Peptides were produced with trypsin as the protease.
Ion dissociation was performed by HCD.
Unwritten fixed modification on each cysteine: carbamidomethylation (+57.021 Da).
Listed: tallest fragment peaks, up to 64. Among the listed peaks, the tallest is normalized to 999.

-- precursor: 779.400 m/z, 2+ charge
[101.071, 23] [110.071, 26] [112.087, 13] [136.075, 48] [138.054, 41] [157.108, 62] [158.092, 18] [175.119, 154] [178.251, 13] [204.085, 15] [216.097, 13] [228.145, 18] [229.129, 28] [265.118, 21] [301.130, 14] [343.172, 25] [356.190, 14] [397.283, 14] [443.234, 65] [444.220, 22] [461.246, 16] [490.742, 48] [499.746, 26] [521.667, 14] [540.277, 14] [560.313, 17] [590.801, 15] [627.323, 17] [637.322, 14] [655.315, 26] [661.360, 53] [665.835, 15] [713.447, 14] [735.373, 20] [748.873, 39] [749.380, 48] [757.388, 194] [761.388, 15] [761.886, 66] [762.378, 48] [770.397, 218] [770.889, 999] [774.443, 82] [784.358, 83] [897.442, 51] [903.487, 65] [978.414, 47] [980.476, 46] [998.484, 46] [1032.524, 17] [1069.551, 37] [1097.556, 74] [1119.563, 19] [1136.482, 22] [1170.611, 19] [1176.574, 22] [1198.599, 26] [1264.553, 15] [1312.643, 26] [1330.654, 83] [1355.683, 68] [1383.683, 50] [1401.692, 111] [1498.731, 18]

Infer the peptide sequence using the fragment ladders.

For precursor m/z 779.400 and charge 2+: neutral mass 1556.785 Da.

Stepping through the y ions from the C-terminus, beginning from water plus a proton (19.018):
y1 175.119: +156.101 = R
y? 461.246: +286.127 = an open gap
y? 560.313: +99.067 = V
y? 661.360: +101.047 = T
y? 774.443: +113.083 = L/I
y? 903.487: +129.044 = E
y? 1032.524: +129.037 = E
y? 1119.563: +87.039 = S
y? 1176.574: +57.011 = G
y? 1330.654: +154.080 = a gap that could be G + P
y? 1401.692: +71.038 = A
Between the last y ion and the whole peptide (MH+): 156.10 = R

b ions: N-terminus first, starting mass one proton (1.007):
b2 228.145: +227.138 = a gap that could be A + R, or L/I + N, or Q + V
b? 655.315: +427.170 = an open gap
b? 784.358: +129.043 = E
b? 897.442: +113.084 = L/I
b? 998.484: +101.042 = T
b? 1097.556: +99.072 = V
b? 1198.599: +101.043 = T
b? 1312.643: +114.044 = N
b? 1383.683: +71.040 = A
The last b ion falls 156.10 short of MH+ minus water, which corresponds to R

These steps get as far as RA(154.080 Da)GSEELTVTNAR, leaving the gaps open. Read L as L or I.

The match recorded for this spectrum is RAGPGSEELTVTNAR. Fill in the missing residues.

- GP: calculated 154.074, observed 154.080
Total: 1556.791 Da calculated, 1556.785 Da from the precursor.

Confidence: secure, 99%
Ion assignments: imm(R-NH3) (112.087); y1-H2O (157.108); y1-NH3 (158.092); y1 (175.119); int TN (216.097); b2 (228.145); y2-NH3 (229.129); y3-NH3 (343.172); y4-H2O (443.234); y4-NH3 (444.220); y4 (461.246); b10-H2O²⁺ (490.742); b10²⁺ (499.746); b11-H2O²⁺ (540.277); y5 (560.313); b12-H2O²⁺ (590.801); a7 (627.323); y12²⁺ (637.322); b7 (655.315); y6 (661.360); y13²⁺ (665.835); p-H2O²⁺ (770.397); p-NH3²⁺ (770.889); y7 (774.443); b8 (784.358); b9 (897.442); y8 (903.487); b10-H2O (980.476); b10 (998.484); y9 (1032.524); b11 (1097.556); y10 (1119.563); a12 (1170.611); y11 (1176.574); b12 (1198.599); b13 (1312.643); y13 (1330.654); a14 (1355.683); b14 (1383.683); y14 (1401.692)